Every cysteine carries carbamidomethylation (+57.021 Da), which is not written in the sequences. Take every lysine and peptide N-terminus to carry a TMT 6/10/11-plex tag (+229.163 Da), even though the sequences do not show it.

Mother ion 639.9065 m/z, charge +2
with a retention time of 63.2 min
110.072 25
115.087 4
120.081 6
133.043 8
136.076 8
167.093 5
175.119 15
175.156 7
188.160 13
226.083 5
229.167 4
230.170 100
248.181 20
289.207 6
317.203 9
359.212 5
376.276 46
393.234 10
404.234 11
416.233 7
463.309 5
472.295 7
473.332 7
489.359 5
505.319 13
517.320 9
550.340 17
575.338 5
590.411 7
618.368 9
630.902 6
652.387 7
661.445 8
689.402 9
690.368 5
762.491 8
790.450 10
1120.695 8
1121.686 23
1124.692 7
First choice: SSLTATIK
Chance of being right: 99%
Modified residues: only the fixed ones
Elemental formula: C51[13C]8H105N11[15N]2O17
Mass error: +1.9 ppm
Matched intensity: 50%
Backbone bonds with an ion: 7 of 7
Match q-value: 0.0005
Neutral mass: 1277.798 Da
Peaks accounted for: 230.170 [intact tag], 289.207 [a1], 317.203 [b1], 376.276 [y1], 404.234 [b2], 489.359 [y2], 517.320 [b3], 590.411 [y3], 618.368 [b4], 630.902 [prec-H2O 2+], 661.445 [y4], 689.402 [b5], 762.491 [y5], 790.450 [b6]

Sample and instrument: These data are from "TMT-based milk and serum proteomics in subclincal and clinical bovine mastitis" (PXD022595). The biological material was derived from Bos taurus. Sample details: material: serum. Proteins were digested with trypsin. Data acquired on Q Exactive.